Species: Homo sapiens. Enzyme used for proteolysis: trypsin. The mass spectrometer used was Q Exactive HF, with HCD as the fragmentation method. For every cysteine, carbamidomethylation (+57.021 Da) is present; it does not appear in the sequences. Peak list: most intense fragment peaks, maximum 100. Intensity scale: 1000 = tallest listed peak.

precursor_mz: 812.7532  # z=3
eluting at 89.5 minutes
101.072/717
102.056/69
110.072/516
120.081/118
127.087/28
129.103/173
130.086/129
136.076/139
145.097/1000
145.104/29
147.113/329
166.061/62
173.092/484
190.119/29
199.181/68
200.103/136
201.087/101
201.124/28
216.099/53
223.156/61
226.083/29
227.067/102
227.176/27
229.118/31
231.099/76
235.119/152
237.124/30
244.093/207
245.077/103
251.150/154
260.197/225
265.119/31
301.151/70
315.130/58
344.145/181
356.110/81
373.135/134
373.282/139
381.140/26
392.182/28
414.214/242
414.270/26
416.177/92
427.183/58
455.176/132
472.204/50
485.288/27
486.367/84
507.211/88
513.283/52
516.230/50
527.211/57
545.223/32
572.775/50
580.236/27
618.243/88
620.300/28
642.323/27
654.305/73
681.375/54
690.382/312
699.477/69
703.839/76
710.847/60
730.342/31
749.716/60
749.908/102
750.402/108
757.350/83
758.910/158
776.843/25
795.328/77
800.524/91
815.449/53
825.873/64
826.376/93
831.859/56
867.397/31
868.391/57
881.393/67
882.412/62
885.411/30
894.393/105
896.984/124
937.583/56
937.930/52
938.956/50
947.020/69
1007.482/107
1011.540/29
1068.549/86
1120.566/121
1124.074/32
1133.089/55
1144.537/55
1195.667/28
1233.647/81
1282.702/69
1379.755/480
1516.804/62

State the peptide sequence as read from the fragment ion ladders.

Precursor: m/z 812.7532; charge: 3+; neutral mass: 2435.238 Da.

The y-ion series, read from the C-terminus, with a start of 19.018 (water plus a proton):
y1 147.113: +128.095 = K
y2 260.197: +113.084 = L/I
y3 373.282: +113.085 = L/I
y4 486.367: +113.085 = L/I
y6 699.477: +213.110 = a gap that could be G + R, or N + V
y7 800.524: +101.047 = T
y8 937.583: +137.059 = H
y10 1195.667: +258.084 = a mass that would fit E + E
y11 1282.702: +87.035 = S
y12 1379.755: +97.053 = P
y13 1516.804: +137.049 = H
Spacing between the final y ion and MH+: 919.44 = residues not identified by this step

The b ions, taken from the N-terminus, build up from a proton (1.007):
b2 173.092: +172.085 = a gap that could be A + T
b3 301.151: +128.059 = Q
b4 416.177: +115.026 = D
b5 545.223: +129.046 = E

b 545.223 plus y 1516.804 differs from the neutral mass plus two protons by 375.23 = residues not identified by this step

These steps get as far as <172.085>QDE<375.23>HPS<258.084>HT<213.110>LLLK, leaving the gaps open. L is written for L/I.

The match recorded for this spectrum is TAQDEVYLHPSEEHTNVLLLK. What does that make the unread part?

172.085: TA, 172.085 by calculation
375.23: VYL, 375.216 by calculation
258.084: EE, 258.085 by calculation
213.110: NV, 213.111 by calculation
Its calculated mass is 2435.233 Da, and the precursor gives 2435.238.

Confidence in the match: firm, 99%
Assigned peaks: Q immonium = 101.072, E immonium = 102.056, H immonium = 110.072, y1-H2O = 129.103, y1-NH3 = 130.086, Y immonium = 136.076, a2 = 145.097, y1 = 147.113, b2 = 173.092, int(LL-CO) = 199.181, int(AQ) = 200.103, int(EV-CO) = 201.124, int(TN) = 216.099, int(LH-CO) = 223.156, int(DE-H2O) = 227.067, int(LL) = 227.176, int(EV) = 229.118, int(HP) = 235.119, int(QD) = 244.093, int(DE) = 245.077, int(LH) = 251.150, y2 = 260.197, b3 = 301.151, int(AQD) = 315.130, int(DEV) = 344.145, int(QDE) = 373.135, y3 = 373.282, int(EVY) = 392.182, int(YLH) = 414.214, b4 = 416.177, int(QDEV) = 472.204, y4 = 486.367, int(DEVY) = 507.211, int(VYLH) = 513.283, b5-H2O = 527.211, b5 = 545.223, int(PSEEH) = 580.236, y12-H2O^2 = 681.375, y12^2 = 690.382, y6 = 699.477, y13-H2O^2 = 749.908, y13-NH3^2 = 750.402, y13^2 = 758.910, y7 = 800.524, y14^2 = 815.449, y15^2 = 896.984, y8 = 937.583, y18^2 = 1068.549, y19-NH3^2 = 1124.074, y10 = 1195.667, y11 = 1282.702, y12 = 1379.755, y13 = 1516.804